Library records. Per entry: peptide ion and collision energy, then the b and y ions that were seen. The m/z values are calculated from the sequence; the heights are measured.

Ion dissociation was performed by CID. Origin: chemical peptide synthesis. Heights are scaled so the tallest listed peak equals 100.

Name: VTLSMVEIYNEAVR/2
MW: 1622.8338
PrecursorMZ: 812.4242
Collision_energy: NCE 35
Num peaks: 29
274.1874 9 y(2)
314.2074 1 b(3)
345.2245 10 y(3)
401.2395 5 b(4)
474.2671 13 y(4)
497.2536 2 y(8)^2
532.2800 9 b(5)
546.7878 1 y(9)^2
588.3100 55 y(5)
612.3081 2 y(10)^2
631.3484 12 b(6)
655.8241 2 y(11)^2
712.3661 14 y(12)^2
751.3734 100 y(6)
760.3909 16 b(7)
762.8900 2 y(13)^2
864.4574 49 y(7)
873.4750 20 b(8)
993.5000 97 y(8)
1036.5383 17 b(9)
1092.5684 61 y(9)
1150.5813 8 b(10)
1223.6089 14 y(10)
1279.6239 9 b(11)
1310.6409 12 y(11)
1350.6610 11 b(12)
1423.7250 3 y(12)
1449.7294 13 b(13)
1524.7727 1 y(13)

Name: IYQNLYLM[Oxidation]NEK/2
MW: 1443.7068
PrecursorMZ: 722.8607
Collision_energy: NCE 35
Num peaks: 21
276.1554 1 y(2)
277.1547 7 b(2)
390.1983 12 y(3)
405.2133 7 b(3)
407.1942 1 y(6)^2
519.2562 9 b(4)
537.2337 35 y(4)
584.7870 48 y(9)^2
632.3402 43 b(5)
650.3178 54 y(5)
666.3187 15 y(10)^2
795.4036 22 b(6)
813.3811 100 y(6)
908.4876 11 b(7)
926.4652 21 y(7)
1040.5081 44 y(8)
1055.5231 9 b(8)
1168.5667 19 y(9)
1169.5659 9 b(9)
1298.6085 6 b(10)
1331.6300 1 y(10)

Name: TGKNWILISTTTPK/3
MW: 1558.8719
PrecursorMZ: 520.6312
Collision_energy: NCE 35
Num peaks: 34
147.1128 1 y(1)
159.0764 1 b(2)
173.1103 2 y(3)^2
201.1108 3 b(4)^2
244.1656 4 y(2)
274.1579 1 y(5)^2
287.1714 9 b(3)
294.1505 1 b(5)^2
317.6740 2 y(6)^2
345.2133 13 y(3)
350.6925 33 b(6)^2
374.2160 25 y(7)^2
401.2143 1 b(4)
407.2345 71 b(7)^2
430.7580 26 y(8)^2
446.2609 14 y(4)
463.7766 83 b(8)^2
487.3000 1 y(9)^2
507.2926 27 b(9)^2
547.3086 25 y(5)
557.8164 7 b(10)^2
580.3397 1 y(10)^2
587.2936 7 b(5)
608.3402 13 b(11)^2
634.3406 100 y(6)
658.8641 8 b(12)^2
700.3777 33 b(6)
701.4086 12 y(12)^2
747.4247 53 y(7)
813.4617 37 b(7)
860.5088 41 y(8)
926.5458 2 b(8)
1013.5778 1 b(9)
1273.7151 1 y(11)

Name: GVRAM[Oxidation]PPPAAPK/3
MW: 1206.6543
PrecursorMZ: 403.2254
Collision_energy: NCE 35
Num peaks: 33
147.1128 1 y(1)
157.0972 3 b(2)
157.1028 3 b(3)^2
158.1050 1 y(3)^2
192.6213 1 b(4)^2
242.1499 1 y(5)^2
244.1656 3 y(2)
266.1390 54 b(5)^2
290.6763 4 y(6)^2
313.1983 3 b(3)
314.6654 45 b(6)^2
315.2027 45 y(3)
339.2027 100 y(7)^2
363.1918 57 b(7)^2
384.2354 6 b(4)
386.2398 4 y(4)
411.7182 3 b(8)^2
412.7204 1 y(8)^2
447.2367 2 b(9)^2
448.2390 1 y(9)^2
482.7553 4 b(10)^2
483.2926 49 y(5)
526.2895 36 y(10)^2
531.2708 54 b(5)
531.2817 54 b(11)^2
575.8237 1 y(11)^2
580.3453 26 y(6)
628.3235 2 b(6)
677.3981 59 y(7)
725.3763 1 b(7)
893.4662 1 b(9)
895.4706 1 y(9)
964.5033 1 b(10)

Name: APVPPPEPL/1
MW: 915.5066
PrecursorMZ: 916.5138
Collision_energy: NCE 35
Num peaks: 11
358.1973 1 y(3)
365.2183 1 b(4)
455.2500 2 y(4)
462.2711 1 b(5)
552.3028 10 y(5)
559.3239 1 b(6)
649.3555 100 y(6)
688.3665 7 b(7)
748.4240 6 y(7)
785.4192 1 b(8)
845.4767 1 y(8)